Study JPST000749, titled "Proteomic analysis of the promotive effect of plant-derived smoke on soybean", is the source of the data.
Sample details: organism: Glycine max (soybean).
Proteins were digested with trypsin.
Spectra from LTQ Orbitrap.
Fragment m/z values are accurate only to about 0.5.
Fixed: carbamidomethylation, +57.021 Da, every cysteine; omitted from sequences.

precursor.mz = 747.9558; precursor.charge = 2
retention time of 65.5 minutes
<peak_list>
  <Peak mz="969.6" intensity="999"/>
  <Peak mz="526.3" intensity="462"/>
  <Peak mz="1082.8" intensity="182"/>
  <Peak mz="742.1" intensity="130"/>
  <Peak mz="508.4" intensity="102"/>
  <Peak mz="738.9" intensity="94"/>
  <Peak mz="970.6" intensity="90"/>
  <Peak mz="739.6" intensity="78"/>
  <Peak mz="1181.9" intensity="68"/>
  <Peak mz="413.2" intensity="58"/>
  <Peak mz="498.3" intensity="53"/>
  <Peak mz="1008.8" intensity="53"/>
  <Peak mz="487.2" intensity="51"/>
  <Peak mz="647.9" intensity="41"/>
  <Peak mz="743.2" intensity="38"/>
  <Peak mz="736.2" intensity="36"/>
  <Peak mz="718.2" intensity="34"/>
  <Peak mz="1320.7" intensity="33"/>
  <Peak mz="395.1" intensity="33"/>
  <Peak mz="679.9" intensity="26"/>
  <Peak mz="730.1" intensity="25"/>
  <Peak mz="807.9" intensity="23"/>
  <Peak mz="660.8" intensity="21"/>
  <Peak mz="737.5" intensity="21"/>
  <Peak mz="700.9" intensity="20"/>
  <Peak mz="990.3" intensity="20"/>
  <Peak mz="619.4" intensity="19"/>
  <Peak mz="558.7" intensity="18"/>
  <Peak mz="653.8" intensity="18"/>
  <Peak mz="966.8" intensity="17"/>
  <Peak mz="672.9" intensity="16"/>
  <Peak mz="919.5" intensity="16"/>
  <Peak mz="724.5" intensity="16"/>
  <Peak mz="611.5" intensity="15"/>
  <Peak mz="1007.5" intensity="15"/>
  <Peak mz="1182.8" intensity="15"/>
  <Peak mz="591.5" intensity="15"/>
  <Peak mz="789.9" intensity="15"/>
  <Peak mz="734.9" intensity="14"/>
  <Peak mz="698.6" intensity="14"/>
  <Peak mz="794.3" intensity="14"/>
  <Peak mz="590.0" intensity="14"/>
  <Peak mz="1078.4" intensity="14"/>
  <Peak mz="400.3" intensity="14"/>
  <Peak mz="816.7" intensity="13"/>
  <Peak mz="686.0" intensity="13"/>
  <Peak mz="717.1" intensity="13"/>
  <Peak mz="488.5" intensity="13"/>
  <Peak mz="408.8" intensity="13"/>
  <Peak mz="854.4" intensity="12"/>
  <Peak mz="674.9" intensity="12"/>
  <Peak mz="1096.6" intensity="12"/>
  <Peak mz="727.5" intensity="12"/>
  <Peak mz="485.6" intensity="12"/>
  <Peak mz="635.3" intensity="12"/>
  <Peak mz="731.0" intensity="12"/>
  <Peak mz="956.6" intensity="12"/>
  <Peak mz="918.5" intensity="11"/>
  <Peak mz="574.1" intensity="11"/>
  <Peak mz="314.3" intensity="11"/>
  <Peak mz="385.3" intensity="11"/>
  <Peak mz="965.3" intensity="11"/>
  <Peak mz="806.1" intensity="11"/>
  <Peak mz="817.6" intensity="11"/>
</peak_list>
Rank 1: EAIVLPPFVAIAVR
P(correct): 45%
Also possible: EAIVLPPFVALAVR (45%)
Mass alone cannot separate the I and L versions.
Neutral mass: 1493.897 Da
Peak assignments, taking the likeliest candidate: y9 = 969.6; y10 = 1082.8; y11 = 1181.9; y12 2+ = 647.9; b4 = 413.2; b5 = 526.3; b13 = 1320.7; b4-H2O = 395.1; b5-H2O = 508.4; a5 = 498.3; parent-H2O 2+ = 738.9; y9 13C = 970.6; y11 13C = 1182.8